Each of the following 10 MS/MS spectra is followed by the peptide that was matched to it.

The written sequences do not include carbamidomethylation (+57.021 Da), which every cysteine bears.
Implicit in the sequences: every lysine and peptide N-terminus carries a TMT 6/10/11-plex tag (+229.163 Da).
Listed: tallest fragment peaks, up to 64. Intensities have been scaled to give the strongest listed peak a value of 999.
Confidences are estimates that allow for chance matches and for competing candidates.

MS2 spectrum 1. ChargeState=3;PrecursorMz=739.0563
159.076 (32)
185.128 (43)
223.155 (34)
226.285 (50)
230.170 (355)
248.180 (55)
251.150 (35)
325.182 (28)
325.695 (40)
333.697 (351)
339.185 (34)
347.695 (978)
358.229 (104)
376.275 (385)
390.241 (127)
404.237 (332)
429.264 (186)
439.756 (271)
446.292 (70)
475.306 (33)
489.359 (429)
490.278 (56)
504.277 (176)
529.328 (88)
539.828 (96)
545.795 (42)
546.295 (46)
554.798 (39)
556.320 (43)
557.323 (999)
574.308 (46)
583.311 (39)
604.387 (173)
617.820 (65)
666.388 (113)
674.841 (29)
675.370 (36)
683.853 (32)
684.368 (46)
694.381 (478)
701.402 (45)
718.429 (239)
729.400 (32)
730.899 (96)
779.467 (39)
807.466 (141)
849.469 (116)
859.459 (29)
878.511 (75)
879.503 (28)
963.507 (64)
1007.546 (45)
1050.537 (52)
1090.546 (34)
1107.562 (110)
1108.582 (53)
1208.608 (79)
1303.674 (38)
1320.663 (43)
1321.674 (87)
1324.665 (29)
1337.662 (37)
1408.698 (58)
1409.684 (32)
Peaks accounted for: b_3 557.323; b_4++ 347.695; b_4 694.381; y_2 489.359; y_1 376.275; cleaved tag 230.170; b_5++ 404.237; b_6++ 439.756; y_4 718.429; b_2 429.264; b_7++ 504.277; y_3 604.387; b_5 807.466; y_5 849.469; a_4 666.388; y_8 1107.562; b_1 358.229; a_3 529.328; y_9 1208.608; b_6 878.511; b_10-H2O++ 617.820; y_6 963.507; y_11 1408.698; b_8 1108.582; y_7 1050.537; b_8-H2O++ isotope 546.295; b_9-H2O++ 574.308; y_4-NH3 701.402; b_7 1007.546; int(LA) 185.128; b_8-H2O++ 545.795; b_9++ 583.311; a_5 779.467; b_8++ 554.798; y_10 1337.662; int(HL) 251.150; b_4-NH3++ 339.185; y_8-NH3 1090.546; int(HL-CO) 223.155; b_11++ 683.853; int(TG) 159.076; b_11-H2O++ 674.841
Leading candidate: QAQHLAETGSNMNDLK (prob. 0.99)
Modified residues: only the fixed ones
Precursor error: +0.1 ppm
Cleavages seen: 15 of 15
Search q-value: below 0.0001

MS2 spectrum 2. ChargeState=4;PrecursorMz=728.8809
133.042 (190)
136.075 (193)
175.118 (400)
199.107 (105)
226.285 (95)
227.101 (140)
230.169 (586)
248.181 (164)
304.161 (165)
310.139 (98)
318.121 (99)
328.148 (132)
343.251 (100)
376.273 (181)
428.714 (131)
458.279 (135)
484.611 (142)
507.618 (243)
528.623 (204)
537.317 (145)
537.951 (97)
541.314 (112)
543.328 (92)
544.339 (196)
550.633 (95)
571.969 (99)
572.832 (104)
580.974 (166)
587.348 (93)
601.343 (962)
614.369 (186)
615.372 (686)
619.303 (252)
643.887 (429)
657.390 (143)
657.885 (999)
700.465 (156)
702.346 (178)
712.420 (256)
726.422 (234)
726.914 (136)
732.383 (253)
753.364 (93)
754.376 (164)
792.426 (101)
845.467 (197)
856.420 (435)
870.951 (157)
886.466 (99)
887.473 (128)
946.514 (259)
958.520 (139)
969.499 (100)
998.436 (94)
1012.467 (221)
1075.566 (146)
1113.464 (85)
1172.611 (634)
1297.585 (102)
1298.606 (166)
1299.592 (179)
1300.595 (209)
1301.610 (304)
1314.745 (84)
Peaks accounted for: b_8++ 657.885; b_7++ 601.343; y_10 1172.611; cleaved tag 230.169; y_14++ 856.420; y_1 175.118; y_8 946.514; y_6 732.383; y_5 619.303; b_9++ 726.422; y_7 845.467; Imm-C(cam) 133.042; b_11+++ 580.974; y_2 304.161; b_11++ 870.951; y_9 1075.566; b_5++ 537.317; b_9+++ 484.611; int(EP) 227.101; b_2 458.279; int(PET) 328.148; int(EP-CO) 199.107; b_6++ 572.832; int(PET-H2O) 310.139; b_10+++ 537.951; b_8 1314.745
Leading candidate: EVKEEAGLHCEPETLLSVEER (prob. 0.99)
Modified residues: only the fixed ones
Precursor error: -2.0 ppm
Cleavages seen: 15 of 20
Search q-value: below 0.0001

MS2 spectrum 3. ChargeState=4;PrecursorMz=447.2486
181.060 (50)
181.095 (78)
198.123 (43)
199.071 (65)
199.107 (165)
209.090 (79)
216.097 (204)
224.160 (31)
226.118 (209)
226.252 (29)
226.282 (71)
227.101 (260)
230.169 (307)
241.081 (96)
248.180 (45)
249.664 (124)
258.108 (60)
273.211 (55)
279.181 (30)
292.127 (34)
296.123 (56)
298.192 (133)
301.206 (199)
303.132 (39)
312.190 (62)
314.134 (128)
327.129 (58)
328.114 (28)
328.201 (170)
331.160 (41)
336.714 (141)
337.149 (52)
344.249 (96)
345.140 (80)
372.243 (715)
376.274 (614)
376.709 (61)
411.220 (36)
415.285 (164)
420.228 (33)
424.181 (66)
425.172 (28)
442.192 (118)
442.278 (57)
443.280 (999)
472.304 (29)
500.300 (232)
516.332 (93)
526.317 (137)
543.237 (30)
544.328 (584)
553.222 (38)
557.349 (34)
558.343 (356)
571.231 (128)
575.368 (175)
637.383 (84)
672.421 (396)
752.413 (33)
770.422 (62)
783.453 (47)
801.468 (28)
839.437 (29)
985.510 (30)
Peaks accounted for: b_3 443.280; b_2 372.243; y_1 376.274; b_4 544.328; y_4 672.421; y_3-NH3 558.343; cleaved tag 230.169; int(PE) 227.101; int(PQ) 226.118; int(SQ) 216.097; b_1 301.206; y_3 575.368; y_4-NH3++ 328.201; int(TP) 199.107; a_3 415.285; y_4++ 336.714; b_4-H2O 526.317; int(PES) 314.134; int(PESQE) 571.231; int(PESQ) 442.192; a_2 344.249; a_4 516.332; int(ESQ) 345.140; int(PE-H2O) 209.090; int(TP-H2O) 181.095; b_6 770.422; int(QE) 258.108; int(ESQ-H2O) 327.129; int(PES-H2O) 296.123; a_1 273.211; y_5-H2O 783.453; int(PQ-CO) 198.123; b_6-H2O 752.413; y_2++ 224.160; b_8 985.510; b_7-H2O 839.437; y_5 801.468
Leading candidate: AAATPESQEPQAK (prob. 0.99)
Modified residues: only the fixed ones
Precursor error: -1.2 ppm
Cleavages seen: 10 of 12
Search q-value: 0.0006

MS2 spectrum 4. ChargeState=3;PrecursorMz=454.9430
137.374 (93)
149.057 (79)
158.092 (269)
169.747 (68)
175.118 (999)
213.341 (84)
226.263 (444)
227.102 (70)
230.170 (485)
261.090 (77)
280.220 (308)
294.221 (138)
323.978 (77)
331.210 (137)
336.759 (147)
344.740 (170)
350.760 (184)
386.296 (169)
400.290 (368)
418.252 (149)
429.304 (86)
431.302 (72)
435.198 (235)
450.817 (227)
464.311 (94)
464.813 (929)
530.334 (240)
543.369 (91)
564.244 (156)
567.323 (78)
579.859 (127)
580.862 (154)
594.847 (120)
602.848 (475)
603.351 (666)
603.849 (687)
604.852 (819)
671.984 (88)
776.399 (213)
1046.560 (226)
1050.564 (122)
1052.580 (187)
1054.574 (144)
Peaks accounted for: y_1 175.118; b_4++ 464.813; cleaved tag 230.170; b_3++ 400.290; y_1-NH3 158.092; b_5++ 530.334; y_3 435.198; y_6 776.399; b_2++ 350.760; y_4 564.244; b_1++ 294.221; b_6++ 594.847
Leading candidate: KLVEMER (prob. 0.99)
Modified residues: only the fixed ones
Precursor error: -2.6 ppm
Cleavages seen: 6 of 6
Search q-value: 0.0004

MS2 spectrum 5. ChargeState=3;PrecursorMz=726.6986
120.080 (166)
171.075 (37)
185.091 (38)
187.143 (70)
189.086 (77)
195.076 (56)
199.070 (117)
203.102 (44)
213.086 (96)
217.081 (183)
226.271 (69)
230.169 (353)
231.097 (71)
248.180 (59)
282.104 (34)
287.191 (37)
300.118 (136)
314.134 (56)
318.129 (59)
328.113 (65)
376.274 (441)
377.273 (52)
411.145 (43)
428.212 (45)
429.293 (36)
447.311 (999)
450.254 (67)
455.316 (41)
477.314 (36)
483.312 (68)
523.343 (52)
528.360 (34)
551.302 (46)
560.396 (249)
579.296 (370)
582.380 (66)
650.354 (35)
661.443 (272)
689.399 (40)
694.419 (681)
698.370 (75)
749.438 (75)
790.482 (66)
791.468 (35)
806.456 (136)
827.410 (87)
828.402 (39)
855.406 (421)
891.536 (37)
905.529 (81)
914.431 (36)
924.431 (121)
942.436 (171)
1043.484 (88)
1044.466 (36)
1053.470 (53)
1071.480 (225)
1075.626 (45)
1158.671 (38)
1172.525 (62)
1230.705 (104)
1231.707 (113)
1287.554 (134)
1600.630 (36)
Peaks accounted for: y_2 447.311; y_1 376.274; b_5 855.406; b_3 579.296; cleaved tag 230.169; y_4 661.443; y_3 560.396; b_7 1071.480; int(ES) 217.081; b_6 942.436; Imm-F 120.080; int(SET-H2O) 300.118; b_9 1287.554; b_6-H2O 924.431; int(ES-H2O) 199.070; int(ET-H2O) 213.086; a_7 1043.484; a_5 827.410; int(ES-CO) 189.086; int(ET) 231.097; b_2 450.254; y_5 790.482; b_8 1172.525; int(SET) 318.129; b_7-H2O 1053.470; a_3 551.302; int(ET-CO) 203.102; y_6 891.536; b_1 287.191
Leading candidate: GYEFESETDTETIAK (prob. 0.99)
Modified residues: only the fixed ones
Precursor error: -1.9 ppm
Cleavages seen: 13 of 14
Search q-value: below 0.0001

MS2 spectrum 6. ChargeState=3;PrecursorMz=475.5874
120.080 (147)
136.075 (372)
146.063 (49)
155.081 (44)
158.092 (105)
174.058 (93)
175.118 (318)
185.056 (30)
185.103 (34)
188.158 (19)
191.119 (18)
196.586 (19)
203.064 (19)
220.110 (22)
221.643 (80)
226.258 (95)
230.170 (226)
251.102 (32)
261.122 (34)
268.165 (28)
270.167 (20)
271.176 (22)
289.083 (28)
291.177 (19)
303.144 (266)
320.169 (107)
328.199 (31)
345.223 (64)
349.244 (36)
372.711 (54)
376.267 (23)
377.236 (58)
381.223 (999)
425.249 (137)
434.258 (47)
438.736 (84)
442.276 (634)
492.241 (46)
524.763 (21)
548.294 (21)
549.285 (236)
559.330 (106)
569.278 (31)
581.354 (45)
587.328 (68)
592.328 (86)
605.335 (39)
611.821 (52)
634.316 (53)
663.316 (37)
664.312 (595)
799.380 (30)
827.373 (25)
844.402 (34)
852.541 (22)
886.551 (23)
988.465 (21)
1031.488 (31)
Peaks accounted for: y_6++ 381.223; y_4 442.276; b_4 664.312; Imm-Y 136.075; y_1 175.118; b_3 549.285; cleaved tag 230.170; Imm-F 120.080; y_4-NH3 425.249; int(YR) 320.169; y_1-NH3 158.092; y_7++ 438.736; y_4++ 221.643; y_3 345.223; b_1 377.236; y_6-NH3++ 372.711; b_2 434.258; b_6++ 492.241; y_5-NH3 581.354; int(PG) 155.081; a_1 349.244; y_9-NH3 1031.488; b_8++ 569.278; y_3-NH3 328.199; a_5 799.380; int(PGL) 268.165; b_5 827.373; y_2-NH3 271.176; y_9++ 524.763; y_5-NH3++ 291.177
Leading candidate: FGDDYRPGLR (prob. 0.99)
Modified residues: only the fixed ones
Precursor error: -0.5 ppm
Cleavages seen: 9 of 9
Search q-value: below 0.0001

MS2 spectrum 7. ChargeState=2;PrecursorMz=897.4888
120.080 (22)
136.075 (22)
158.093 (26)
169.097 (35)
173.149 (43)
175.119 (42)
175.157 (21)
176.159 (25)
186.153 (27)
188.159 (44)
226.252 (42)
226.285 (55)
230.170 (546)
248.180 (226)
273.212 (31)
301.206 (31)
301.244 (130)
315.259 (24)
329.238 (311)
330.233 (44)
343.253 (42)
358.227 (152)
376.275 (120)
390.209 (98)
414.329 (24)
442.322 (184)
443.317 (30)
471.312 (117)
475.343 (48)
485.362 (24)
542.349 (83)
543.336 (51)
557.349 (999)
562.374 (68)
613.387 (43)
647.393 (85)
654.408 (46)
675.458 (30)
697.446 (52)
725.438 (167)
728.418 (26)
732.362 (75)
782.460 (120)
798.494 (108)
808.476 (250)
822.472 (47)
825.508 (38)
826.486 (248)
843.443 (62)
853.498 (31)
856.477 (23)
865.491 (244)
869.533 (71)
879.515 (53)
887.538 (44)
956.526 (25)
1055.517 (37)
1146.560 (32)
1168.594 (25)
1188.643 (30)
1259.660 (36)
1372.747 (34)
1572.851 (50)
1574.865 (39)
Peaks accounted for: cleaved tag 230.170; precursor-CH4SO++ 865.491; b_1 358.227; y_1 376.275; b_2 471.312; b_3 542.349; y_3 562.374; b_6 843.443; y_2 475.343; y_6-CH4SO 887.538; a_1 330.233; b_8-CH4SO 1055.517; y_10-CH4SO 1259.660; y_11-CH4SO 1372.747; y_4 675.458; a_2 443.317; b_5 728.418
Leading candidate: QLAGEDM[+15.9949]EISVK (prob. 0.90)
Modified residues: oxidation on M7
Precursor error: -0.9 ppm
Cleavages seen: 9 of 11
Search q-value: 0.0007

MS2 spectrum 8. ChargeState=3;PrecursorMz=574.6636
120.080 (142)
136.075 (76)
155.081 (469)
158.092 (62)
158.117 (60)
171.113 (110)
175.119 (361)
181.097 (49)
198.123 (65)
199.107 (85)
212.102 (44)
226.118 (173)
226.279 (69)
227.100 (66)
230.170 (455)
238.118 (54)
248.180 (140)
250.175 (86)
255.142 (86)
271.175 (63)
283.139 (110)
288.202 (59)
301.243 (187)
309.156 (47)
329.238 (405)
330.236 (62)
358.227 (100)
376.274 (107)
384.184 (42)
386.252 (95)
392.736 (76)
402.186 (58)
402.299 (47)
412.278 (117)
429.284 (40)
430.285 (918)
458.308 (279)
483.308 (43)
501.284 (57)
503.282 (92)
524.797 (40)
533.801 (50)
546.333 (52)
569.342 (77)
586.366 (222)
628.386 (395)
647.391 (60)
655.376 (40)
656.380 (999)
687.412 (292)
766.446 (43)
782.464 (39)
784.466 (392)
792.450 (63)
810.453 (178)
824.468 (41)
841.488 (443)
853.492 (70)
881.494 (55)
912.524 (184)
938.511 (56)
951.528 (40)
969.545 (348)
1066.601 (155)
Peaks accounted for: b_4 656.380; b_2 430.285; int(PG) 155.081; cleaved tag 230.170; y_8 841.488; b_1 329.238; a_4 628.386; y_7 784.466; y_1 175.119; y_10 969.545; y_6 687.412; y_4 458.308; y_5 586.366; a_1 301.243; y_9 912.524; b_6 810.453; int(PGA) 226.118; y_11 1066.601; b_2-H2O 412.278; int(PGAG) 283.139; int(GL) 171.113; int(TP) 199.107; y_5-NH3 569.342; y_7++ 392.736; a_7 853.492; int(PE) 227.100; y_2-NH3 271.175; b_6-H2O 792.450; y_1-NH3 158.092; y_2 288.202; b_8 938.511; b_7 881.494; y_11++ 533.801; int(TP-H2O) 181.097; int(GPTQ) 384.184; y_8-NH3 824.468; y_11-H2O++ 524.797; y_10-H2O 951.528; a_6 782.464
Leading candidate: VTPEPGAGPTQGLLR (prob. 0.99)
Modified residues: only the fixed ones
Precursor error: +0.9 ppm
Cleavages seen: 12 of 14
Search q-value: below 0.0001

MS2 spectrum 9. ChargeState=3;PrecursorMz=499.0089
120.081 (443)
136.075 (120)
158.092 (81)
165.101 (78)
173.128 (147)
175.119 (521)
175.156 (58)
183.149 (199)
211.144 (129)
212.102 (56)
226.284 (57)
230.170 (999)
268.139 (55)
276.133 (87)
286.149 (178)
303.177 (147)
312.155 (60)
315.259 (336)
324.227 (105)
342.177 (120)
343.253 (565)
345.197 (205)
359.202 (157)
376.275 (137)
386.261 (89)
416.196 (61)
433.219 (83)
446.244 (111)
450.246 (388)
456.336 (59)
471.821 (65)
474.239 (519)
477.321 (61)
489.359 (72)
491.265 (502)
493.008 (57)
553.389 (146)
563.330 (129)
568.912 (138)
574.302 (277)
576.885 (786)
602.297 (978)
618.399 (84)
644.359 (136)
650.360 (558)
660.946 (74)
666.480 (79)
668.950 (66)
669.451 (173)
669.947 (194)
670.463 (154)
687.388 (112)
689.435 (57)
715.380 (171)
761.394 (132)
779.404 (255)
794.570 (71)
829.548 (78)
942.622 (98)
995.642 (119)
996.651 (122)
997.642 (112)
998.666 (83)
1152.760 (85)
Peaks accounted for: cleaved tag 230.170; y_8++ 576.885; b_1 343.253; y_1 175.119; a_1 315.259; y_3 359.202; b_3 553.389; b_6++ 568.912; y_3-NH3 342.177; int(PIL) 324.227; y_6 942.622; y_8 1152.760; y_1-NH3 158.092; b_4 666.480; y_5 829.548; b_8++ 660.946; int(PILIK) 794.570; y_6++ 471.821; precursor-H2O+++ 493.008
Leading candidate: LPILIKPSR (prob. 0.99)
Modified residues: only the fixed ones
Precursor error: -1.0 ppm
Cleavages seen: 5 of 8
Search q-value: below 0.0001

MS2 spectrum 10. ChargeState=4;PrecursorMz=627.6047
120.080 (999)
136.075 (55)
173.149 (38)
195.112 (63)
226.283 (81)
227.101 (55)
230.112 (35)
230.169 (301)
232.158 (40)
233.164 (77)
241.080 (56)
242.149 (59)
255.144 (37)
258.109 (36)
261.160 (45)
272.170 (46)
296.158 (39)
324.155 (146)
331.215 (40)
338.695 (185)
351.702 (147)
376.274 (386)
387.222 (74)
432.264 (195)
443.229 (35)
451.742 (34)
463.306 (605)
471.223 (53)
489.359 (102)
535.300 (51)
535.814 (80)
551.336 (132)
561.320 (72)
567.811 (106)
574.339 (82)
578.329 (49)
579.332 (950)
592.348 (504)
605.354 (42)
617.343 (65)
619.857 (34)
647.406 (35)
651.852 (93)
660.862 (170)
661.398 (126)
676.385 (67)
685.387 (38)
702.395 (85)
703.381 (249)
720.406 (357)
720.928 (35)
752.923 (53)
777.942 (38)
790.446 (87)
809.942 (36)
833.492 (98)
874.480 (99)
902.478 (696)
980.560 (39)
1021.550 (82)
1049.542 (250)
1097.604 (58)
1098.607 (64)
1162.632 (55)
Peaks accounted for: y_1 376.274; cleaved tag 230.169; b_8++ 660.862; y_4 661.398; b_6++ 567.811; y_2 489.359; b_8-H2O++ 651.852; y_5 790.446; b_7++ 617.343; b_10++ 752.923; b_11++ 809.942
Leading candidate: M[+15.9949]KGEVDVSLANVEGDLK (prob. 0.90)
Modified residues: oxidation on M1
Precursor error: -1.0 ppm
Cleavages seen: 9 of 16
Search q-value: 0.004

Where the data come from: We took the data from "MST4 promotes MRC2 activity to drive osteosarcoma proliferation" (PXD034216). The biological source of the sample is Homo sapiens. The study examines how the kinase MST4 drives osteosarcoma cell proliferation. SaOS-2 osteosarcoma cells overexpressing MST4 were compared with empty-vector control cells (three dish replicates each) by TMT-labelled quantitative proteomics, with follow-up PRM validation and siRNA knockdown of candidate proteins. Cell pellets lysed in SDT buffer, FASP trypsin digestion, TMT 6-plex labelling, high-pH reverse-phase fractionation, nanoLC C18 separation, Orbitrap data-dependent top10 HCD acquisition in positive mode. Recorded for this sample: strain: SaOS-2; material: osteosarcoma cells; tmt mix: MST4 overexpression and empty vector control, three replicates each. Digestion was done with trypsin. For these measurements the instrument was Orbitrap Fusion and fragmentation was done by HCD.